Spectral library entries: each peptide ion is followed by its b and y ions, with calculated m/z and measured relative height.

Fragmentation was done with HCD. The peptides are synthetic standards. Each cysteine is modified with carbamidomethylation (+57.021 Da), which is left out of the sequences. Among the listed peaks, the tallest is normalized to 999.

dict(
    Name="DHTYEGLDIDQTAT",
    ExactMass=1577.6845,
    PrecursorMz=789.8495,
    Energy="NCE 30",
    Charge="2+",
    msms=[(120.0655,140,"y1"),(191.1026,180,"y2"),(253.0931,500,"b2"),(292.1503,60,"y3"),(354.1408,300,"b3"),(408.6798,40,"b7++"),(420.2089,40,"y4"),(466.1932,90,"b8++"),(517.2042,190,"b4"),(522.7353,60,"b9++"),(580.2487,100,"b10++"),(644.2780,50,"b11++"),(646.2467,350,"b5"),(694.8019,150,"b12++"),(703.2682,200,"b6"),(816.3522,430,"b7"),(931.3792,999,"b8"),(1044.4633,509,"b9"),(1159.4902,380,"b10"),(1287.5488,170,"b11"),(1388.5964,50,"b12")]
)

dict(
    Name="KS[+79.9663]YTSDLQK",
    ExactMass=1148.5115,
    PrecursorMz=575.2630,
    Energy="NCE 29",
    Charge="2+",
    msms=[(147.1128,804,"y1"),(275.1714,390,"y2"),(296.1006,244,"b2"),(388.2554,756,"y3"),(503.2824,146,"y4"),(590.3144,292,"y5"),(691.3621,487,"y6"),(762.2706,585,"b6"),(854.4254,999,"y7"),(875.3546,195,"b7"),(1003.4132,171,"b8"),(1021.4238,487,"y8")]
)

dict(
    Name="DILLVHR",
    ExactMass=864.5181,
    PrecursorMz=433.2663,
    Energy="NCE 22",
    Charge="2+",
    msms=[(175.1190,110,"y1"),(229.1183,669,"b2"),(262.6688,40,"y4++"),(312.1779,220,"y2"),(319.2108,889,"y5++"),(342.2024,480,"b3"),(375.7529,120,"y6++"),(411.2463,669,"y3"),(455.2864,140,"b4"),(524.3303,869,"y4"),(554.3548,40,"b5"),(637.4144,999,"y5"),(691.4138,40,"b6")]
)

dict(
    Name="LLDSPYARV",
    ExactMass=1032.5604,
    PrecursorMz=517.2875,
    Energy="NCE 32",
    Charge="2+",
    msms=[(227.1754,180,"b2"),(274.1874,10,"y2"),(303.1739,50,"y5++"),(342.2024,90,"b3"),(345.2245,20,"y3"),(346.6899,20,"y6++"),(429.2344,20,"b4"),(508.2878,50,"y4"),(605.3406,390,"y5"),(692.3726,500,"y6"),(807.3995,999,"y7"),(920.4836,170,"y8")]
)

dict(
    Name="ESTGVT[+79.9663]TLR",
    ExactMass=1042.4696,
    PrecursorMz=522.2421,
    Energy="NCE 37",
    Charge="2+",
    msms=[(175.1190,999,"y1"),(217.0819,170,"b2"),(288.2030,480,"y2"),(335.1702,70,"y5++"),(389.2507,859,"y3"),(414.2048,80,"y7++"),(570.2647,200,"y4"),(726.3546,450,"y6"),(827.4023,170,"y7"),(914.4343,70,"y8")]
)

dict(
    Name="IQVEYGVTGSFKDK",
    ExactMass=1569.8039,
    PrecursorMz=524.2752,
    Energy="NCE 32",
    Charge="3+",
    msms=[(147.1128,250,"y1"),(242.1499,559,"b2"),(262.1397,140,"y2"),(341.1819,30,"y6++"),(341.2183,70,"b3"),(390.2347,100,"y3"),(391.7058,240,"y7++"),(441.2400,30,"y8++"),(469.7507,110,"y9++"),(470.2609,100,"b4"),(537.3031,80,"y4"),(551.2824,390,"y10++"),(615.8037,160,"y11++"),(624.3351,160,"y5"),(665.3379,260,"y12++"),(681.3566,579,"y6"),(690.3457,240,"b6"),(729.3672,30,"y13++"),(782.4043,999,"y7"),(789.4141,80,"b7"),(881.4727,120,"y8"),(938.4942,480,"y9"),(1101.5575,340,"y10"),(1230.6001,120,"y11")]
)

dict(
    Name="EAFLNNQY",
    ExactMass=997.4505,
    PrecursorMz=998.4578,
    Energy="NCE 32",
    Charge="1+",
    msms=[(182.0812,40,"y1"),(201.0870,769,"b2"),(310.1397,270,"y2"),(348.1554,999,"b3"),(424.1827,100,"y3"),(461.2395,150,"b4"),(538.2256,70,"y4"),(575.2824,120,"b5"),(689.3253,110,"b6"),(817.3839,60,"b7")]
)

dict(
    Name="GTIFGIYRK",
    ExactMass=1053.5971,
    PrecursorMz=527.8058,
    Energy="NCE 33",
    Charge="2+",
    msms=[(147.1128,110,"y1"),(159.0764,70,"b2"),(272.1605,60,"b3"),(290.1843,20,"y4++"),(303.2139,30,"y2"),(318.6950,40,"y5++"),(392.2292,250,"y6++"),(419.2289,20,"b4"),(448.7713,110,"y7++"),(466.2773,140,"y3"),(579.3613,110,"y4"),(636.3828,899,"y5"),(783.4512,999,"y6"),(896.5353,140,"y7")]
)

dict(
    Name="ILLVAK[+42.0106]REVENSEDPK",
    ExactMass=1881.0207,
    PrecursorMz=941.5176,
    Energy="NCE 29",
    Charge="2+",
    msms=[(147.1128,60,"y1"),(227.1754,50,"b2"),(244.1656,999,"y2"),(340.2595,40,"b3"),(359.1925,30,"y3"),(689.3101,20,"y6"),(818.3527,10,"y7"),(828.4336,20,"y14++"),(1064.6826,20,"b9"),(1193.7252,30,"b10"),(1523.8428,30,"b13"),(1638.8698,370,"b14")]
)